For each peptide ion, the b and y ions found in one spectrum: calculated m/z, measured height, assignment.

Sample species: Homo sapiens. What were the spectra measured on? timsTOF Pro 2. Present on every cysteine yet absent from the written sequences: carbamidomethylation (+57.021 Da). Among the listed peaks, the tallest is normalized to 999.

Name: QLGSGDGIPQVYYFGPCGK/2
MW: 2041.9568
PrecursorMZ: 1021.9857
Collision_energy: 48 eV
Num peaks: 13
299.171 65 b3
461.218 503 y4
518.239 862 y5
615.273 474 b7
665.308 633 y6
728.357 941 b8
825.410 589 b9
828.371 697 y7
953.469 323 b10
991.434 999 y8
1052.537 410 b11
1215.600 165 b12
1315.614 165 y11

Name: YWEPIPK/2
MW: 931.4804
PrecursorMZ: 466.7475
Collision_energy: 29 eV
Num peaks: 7
244.166 950 y2
350.150 549 b2
454.302 567 y4
479.193 530 b3
576.245 999 b4
583.345 524 y5
769.424 395 y6

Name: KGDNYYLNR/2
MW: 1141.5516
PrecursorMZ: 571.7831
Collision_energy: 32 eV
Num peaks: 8
289.162 821 y2
402.246 540 y3
565.309 999 y4
728.373 621 y5
741.320 740 b6
842.416 703 y6
854.404 718 b7
1014.464 674 y8